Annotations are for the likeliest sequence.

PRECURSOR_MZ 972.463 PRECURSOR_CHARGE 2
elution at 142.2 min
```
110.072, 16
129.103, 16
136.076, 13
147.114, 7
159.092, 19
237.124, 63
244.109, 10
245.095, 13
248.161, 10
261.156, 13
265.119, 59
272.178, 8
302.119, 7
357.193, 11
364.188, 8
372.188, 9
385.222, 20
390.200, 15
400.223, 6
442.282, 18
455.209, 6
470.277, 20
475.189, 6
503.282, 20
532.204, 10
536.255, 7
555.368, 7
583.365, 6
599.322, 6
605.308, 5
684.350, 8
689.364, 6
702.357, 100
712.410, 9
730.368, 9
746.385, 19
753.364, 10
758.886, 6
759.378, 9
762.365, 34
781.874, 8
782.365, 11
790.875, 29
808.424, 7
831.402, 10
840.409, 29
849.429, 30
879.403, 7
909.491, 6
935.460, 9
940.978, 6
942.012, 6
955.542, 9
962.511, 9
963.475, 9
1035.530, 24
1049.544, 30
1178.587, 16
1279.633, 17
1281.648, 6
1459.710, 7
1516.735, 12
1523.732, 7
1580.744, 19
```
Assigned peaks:
147.114 y(1)
248.161 y(2)
385.222 y(3)
605.308 y(5)
702.357 y(6)
849.429 y(7)
962.511 y(8)
1049.544 y(9)
1178.587 y(10)
1279.633 y(11)
1523.732 y(13)
762.365 y(13)^2
1580.744 y(14)
790.875 y(14)^2
840.409 y(15)^2
265.119 b(2)
364.188 b(3)
129.103 y(1)-H2O
684.350 y(6)-H2O
730.368 y(13)-CH4SO^2
753.364 y(13)-H2O^2
781.874 y(14)-H2O^2
782.365 y(14)-NH3^2
237.124 a(2)
245.095 internal PM(ox)
302.119 internal GPM(ox)
475.189 internal PM(ox)TE
110.072 imm. H
136.076 imm. Y
Shortlist:
1. TYVGPM(ox)TESLFPGYHTK: 99%
Mods: oxidation on M6 | Elemental formula: C89H130N20O27S | Bond coverage: 13 of 16 | Observed mass: 1942.911 Da | Stretches of unproven order: T1-Y2, P5-M6, G13-Y14

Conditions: The sample derives from Homo sapiens. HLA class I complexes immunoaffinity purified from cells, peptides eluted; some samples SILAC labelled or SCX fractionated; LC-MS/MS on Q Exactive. Sample conditions: material: cells; extract: HLA class I bound peptides (immunoprecipitation); fraction: SCX fraction 3. These are HCD spectra.